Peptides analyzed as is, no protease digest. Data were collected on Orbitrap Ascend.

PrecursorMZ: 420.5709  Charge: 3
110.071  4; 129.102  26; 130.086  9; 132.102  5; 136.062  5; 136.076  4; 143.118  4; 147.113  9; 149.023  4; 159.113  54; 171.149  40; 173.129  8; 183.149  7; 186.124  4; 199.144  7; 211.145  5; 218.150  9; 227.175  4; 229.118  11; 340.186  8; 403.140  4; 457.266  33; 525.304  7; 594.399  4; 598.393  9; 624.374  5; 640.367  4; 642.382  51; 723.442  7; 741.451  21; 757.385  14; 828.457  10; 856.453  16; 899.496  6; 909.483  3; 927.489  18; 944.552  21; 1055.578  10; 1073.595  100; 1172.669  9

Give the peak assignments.
147.113 = y1 +K; 218.150 = y2 +A; 159.113 = y3 2+ +V; 944.552 = y8; 1073.595 = y9 +E; 1172.669 = y10 +V; 129.102 = y1-H2O; 130.086 = y1-NH3; 642.382 = y6-NH3; 1055.578 = y9-H2O; 229.118 = VE internal

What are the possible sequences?
SVEERITQVAK, probability 99%

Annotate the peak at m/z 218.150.
That peak, m/z 218.150, is y2: the last 2 residues (AK), charge 1+.

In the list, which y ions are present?
y1, y2, y3, y8, y9 and y10.

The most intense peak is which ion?
Identity of m/z 1073.595: y9 - the last 9 residues (EERITQVAK), charge 1+.

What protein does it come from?
Chromodomain-helicase-DNA-binding protein 5 (CHD5, Q8TDI0), residues 1153 to 1163 (not unique: other genes encoding it, 2).